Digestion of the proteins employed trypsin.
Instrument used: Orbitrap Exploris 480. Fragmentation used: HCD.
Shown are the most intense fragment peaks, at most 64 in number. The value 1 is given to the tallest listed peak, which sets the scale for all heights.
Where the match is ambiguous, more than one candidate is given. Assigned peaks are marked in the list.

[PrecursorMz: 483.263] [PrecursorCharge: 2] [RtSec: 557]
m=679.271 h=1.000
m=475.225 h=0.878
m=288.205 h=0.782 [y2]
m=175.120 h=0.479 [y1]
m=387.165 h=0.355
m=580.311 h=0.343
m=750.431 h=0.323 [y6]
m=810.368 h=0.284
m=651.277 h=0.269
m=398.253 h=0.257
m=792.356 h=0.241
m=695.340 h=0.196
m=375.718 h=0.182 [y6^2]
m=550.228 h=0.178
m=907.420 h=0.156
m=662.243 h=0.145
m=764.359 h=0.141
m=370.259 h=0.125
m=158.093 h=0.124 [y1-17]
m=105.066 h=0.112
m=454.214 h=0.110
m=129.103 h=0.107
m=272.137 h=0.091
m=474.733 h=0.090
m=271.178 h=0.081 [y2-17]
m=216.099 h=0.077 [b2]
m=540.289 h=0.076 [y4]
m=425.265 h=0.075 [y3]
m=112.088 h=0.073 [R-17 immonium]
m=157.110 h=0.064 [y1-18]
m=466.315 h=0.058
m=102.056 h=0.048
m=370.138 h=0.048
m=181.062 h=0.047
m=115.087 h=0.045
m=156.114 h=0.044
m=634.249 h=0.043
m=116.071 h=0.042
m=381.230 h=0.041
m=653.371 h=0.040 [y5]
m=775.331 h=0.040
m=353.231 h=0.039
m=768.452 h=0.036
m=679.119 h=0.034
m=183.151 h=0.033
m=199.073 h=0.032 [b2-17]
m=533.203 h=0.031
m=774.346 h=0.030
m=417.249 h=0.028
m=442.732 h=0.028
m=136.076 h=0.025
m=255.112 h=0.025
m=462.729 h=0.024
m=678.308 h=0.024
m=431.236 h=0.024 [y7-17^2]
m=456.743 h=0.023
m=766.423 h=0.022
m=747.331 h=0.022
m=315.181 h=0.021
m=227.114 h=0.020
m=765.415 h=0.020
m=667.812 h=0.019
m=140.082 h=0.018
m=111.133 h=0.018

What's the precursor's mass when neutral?
Take the m/z, subtract 1.00728, multiply what remains by 2, and you get 964.511 Da.

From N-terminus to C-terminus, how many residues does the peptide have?
The peptide has 8 residues.

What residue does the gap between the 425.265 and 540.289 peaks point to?
The residue matching the gap of 115.024 is aspartate (D), residue mass 115.027.

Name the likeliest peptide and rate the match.
SQPLDHIR [very high, 99%]
Likely interfering peptide: RDDYELR, charge 2, m/z 483.74; its peaks: b2 272.14, b3 387.17, y3 417.25, b4 550.23, y4 580.31, b5 679.27, y5 695.34, b6 792.36, y6 810.37